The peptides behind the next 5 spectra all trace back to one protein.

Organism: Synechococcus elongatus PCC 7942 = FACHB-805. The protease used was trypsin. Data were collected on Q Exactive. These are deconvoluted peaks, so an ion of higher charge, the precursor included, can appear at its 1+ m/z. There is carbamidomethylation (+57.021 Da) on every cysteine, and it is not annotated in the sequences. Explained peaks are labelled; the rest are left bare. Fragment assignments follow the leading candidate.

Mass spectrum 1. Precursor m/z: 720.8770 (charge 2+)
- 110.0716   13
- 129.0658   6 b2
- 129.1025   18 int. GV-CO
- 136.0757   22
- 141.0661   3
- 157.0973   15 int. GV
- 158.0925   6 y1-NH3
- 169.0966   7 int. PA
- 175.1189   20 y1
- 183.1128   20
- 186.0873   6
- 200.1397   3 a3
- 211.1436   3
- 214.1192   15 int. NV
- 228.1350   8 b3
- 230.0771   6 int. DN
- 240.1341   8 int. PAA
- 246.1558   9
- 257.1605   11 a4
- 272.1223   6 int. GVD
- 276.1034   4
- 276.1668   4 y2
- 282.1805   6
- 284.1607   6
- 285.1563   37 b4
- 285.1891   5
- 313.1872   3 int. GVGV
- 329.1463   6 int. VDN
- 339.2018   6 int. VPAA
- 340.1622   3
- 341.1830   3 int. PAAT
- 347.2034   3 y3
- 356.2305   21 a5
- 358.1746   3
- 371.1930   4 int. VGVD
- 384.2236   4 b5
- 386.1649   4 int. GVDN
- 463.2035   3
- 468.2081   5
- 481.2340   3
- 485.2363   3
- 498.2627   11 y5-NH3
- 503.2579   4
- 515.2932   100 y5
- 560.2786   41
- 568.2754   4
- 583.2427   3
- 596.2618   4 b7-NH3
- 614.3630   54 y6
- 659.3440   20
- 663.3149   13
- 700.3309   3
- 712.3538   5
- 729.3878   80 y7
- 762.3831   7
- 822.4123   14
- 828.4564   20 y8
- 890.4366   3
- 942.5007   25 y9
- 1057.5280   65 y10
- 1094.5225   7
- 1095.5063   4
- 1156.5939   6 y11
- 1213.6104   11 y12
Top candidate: AGVGVDNVDVPAATR [0.99]

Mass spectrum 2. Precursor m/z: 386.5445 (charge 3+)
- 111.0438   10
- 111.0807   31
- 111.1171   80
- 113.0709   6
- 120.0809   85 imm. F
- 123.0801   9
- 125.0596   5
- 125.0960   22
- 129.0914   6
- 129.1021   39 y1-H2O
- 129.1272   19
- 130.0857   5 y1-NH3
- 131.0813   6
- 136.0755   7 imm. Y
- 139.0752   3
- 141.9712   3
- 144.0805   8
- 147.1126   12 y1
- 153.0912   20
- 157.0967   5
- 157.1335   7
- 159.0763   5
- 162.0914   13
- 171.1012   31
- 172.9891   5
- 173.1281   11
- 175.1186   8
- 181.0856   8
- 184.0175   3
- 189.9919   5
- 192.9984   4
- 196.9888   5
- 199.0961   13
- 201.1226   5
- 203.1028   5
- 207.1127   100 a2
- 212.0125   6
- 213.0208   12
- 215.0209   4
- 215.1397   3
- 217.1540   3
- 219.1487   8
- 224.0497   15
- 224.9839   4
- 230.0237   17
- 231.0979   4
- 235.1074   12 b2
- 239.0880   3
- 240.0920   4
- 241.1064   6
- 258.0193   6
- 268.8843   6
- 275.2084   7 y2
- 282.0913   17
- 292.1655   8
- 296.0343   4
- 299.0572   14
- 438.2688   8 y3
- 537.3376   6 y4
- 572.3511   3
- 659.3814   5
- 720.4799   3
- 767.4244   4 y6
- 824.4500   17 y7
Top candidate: SFVGTEVYKK [0.99]

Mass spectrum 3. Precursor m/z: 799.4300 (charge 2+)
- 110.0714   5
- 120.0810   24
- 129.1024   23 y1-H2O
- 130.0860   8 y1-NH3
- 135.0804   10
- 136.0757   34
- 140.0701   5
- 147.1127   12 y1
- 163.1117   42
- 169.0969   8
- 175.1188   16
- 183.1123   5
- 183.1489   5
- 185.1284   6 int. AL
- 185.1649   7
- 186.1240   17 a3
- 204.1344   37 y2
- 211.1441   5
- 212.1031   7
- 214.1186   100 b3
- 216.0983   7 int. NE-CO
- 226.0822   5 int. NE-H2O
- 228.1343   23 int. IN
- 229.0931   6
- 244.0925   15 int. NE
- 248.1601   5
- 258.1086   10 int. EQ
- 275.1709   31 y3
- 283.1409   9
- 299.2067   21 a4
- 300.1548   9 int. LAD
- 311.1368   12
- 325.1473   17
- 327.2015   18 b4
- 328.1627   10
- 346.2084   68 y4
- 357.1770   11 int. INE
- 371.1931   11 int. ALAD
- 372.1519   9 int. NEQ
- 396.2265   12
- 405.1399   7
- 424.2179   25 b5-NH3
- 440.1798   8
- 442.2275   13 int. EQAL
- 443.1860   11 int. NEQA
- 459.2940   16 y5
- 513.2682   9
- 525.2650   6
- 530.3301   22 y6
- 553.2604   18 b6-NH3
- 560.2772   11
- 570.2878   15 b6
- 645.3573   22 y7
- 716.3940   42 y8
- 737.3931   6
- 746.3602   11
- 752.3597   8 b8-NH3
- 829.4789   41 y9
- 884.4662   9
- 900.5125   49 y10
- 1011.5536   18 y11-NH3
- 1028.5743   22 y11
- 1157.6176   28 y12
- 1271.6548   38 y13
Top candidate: GGVINEQALADAIAAGK [0.99]

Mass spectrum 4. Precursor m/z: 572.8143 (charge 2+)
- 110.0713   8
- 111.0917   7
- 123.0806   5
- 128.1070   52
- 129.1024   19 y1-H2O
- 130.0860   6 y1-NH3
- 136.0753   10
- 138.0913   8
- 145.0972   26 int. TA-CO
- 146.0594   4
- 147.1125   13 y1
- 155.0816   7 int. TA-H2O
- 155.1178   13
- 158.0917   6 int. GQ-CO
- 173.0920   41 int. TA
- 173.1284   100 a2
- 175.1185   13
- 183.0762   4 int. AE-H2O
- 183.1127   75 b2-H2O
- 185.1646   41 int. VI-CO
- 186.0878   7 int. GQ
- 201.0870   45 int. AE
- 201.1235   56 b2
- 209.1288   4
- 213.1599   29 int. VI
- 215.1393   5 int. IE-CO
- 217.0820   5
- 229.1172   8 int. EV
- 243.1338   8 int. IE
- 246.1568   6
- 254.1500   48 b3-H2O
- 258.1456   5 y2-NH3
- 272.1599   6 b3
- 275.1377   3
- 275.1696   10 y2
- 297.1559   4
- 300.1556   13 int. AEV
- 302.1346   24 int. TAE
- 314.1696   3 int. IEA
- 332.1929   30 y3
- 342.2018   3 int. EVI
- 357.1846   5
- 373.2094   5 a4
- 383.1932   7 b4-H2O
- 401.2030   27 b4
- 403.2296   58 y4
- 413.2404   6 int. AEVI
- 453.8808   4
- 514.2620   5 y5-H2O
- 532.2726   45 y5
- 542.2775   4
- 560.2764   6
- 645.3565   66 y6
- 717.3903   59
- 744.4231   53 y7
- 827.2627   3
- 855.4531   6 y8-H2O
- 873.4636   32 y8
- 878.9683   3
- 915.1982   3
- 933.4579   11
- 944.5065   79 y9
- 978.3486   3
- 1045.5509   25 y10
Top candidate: VTAEVIEAGQK [0.99]

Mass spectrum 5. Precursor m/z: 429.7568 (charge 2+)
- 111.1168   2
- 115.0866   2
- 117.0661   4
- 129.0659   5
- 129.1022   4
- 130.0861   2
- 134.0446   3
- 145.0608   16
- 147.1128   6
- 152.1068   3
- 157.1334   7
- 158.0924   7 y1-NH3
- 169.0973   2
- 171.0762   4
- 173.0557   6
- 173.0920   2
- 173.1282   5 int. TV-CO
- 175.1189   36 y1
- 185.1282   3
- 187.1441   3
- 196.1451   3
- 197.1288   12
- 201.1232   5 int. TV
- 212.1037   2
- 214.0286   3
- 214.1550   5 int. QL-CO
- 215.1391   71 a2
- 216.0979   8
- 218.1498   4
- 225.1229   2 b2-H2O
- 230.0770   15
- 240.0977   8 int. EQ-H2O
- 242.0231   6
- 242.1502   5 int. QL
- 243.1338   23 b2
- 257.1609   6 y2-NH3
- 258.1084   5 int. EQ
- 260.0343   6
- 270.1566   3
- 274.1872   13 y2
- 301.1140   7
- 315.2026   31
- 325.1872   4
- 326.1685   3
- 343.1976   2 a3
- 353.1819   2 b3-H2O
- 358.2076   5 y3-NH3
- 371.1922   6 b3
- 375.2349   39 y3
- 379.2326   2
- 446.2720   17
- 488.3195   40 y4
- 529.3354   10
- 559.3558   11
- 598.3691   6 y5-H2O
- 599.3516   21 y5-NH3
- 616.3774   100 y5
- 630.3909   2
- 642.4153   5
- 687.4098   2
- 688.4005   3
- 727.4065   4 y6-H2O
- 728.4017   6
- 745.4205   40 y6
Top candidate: LEQLTVR [0.99]

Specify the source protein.
D-3-phosphoglycerate dehydrogenase (Synpcc7942_1501, Q31N38).

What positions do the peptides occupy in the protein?
VTAEVIEAGQK (70-80), AGVGVDNVDVPAATR (87-101), SFVGTEVYKK (148-157), GGVINEQALADAIAAGK (248-264), LEQLTVR (364-370).

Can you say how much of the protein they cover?
Together they cover 60 out of 546 residues (11%).